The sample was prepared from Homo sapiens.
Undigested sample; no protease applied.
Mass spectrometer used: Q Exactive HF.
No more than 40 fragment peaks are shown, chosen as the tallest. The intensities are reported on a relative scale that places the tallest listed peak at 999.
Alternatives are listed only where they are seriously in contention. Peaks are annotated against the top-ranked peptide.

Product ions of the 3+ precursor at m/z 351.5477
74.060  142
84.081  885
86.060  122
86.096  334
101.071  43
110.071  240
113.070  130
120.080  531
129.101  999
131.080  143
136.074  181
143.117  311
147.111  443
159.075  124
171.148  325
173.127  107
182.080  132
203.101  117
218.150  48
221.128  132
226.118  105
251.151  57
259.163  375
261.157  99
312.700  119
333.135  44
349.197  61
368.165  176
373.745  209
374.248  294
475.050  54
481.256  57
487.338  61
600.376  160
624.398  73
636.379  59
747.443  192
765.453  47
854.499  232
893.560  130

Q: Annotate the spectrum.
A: 147.111 y1 +K | 74.060 y1++ | 261.157 y2 +N | 131.080 y2++ | 374.248 y3 +I | 487.338 y4 +L | 624.398 y5 +H | 312.700 y5++ | 854.499 y7 +TE | 129.101 y1-H2O | 171.148 a2 | 368.165 TEH internal | 84.081 K-NH3 immonium | 86.096 L/I immonium | 110.071 H immonium

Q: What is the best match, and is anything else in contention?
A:
1) VVTEHLINK (99%)

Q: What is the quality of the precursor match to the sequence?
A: Theoretical m/z = 351.5415, thus error = +17.7 ppm.